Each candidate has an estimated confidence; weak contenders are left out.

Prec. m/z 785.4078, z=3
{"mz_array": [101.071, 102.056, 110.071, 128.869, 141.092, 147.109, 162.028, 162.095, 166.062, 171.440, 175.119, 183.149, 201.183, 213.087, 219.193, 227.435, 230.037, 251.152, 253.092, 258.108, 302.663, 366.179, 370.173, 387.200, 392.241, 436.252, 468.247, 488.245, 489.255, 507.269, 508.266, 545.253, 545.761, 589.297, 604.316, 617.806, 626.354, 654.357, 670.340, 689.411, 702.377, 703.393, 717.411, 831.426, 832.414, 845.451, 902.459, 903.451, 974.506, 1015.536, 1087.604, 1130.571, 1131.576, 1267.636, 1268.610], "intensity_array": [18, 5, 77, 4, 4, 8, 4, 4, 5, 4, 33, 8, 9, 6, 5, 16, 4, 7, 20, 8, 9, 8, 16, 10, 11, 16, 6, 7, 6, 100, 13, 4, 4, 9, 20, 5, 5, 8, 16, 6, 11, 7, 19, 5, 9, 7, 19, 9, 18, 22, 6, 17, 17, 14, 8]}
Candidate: (+304.21)-SDPIQELHDLAEITTPDR
Estimated confidence: 99%
Modified residues: an iTRAQ 8-plex tag on the N-terminus
Error: -2.2 ppm
Share of listed intensity explained: 78%
Annotation:
b2: 507.269
imm H: 110.071
y1: 175.119
y9: 1015.536
HD internal: 253.092
b3: 604.316
b4: 717.411
y8: 902.459
b6: 974.506
imm Q: 101.071
y10 M+1: 1131.576
y10: 1130.571
b9^2: 670.340
y3-NH3: 370.173
y11: 1267.636
y9^2: 508.266
y6: 702.377
b1: 392.241
y3: 387.200
y5: 589.297
LHD internal: 366.179
QE internal: 258.108
y4: 488.245
b5: 845.451
LH internal: 251.152
PIQE internal: 468.247
a4: 689.411
b2-H2O: 489.255
b7: 1087.604
DP internal: 213.087
imm E: 102.056
y7: 831.426

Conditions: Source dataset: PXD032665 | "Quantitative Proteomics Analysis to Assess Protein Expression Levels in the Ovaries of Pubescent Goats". Species sampled: Capra hircus. Conditions of this sample: strain: Anhui white goat; material: ovary; itraq mix: prepubertal and pubertal ovaries. Protease: trypsin. Source instrument: Q Exactive HF.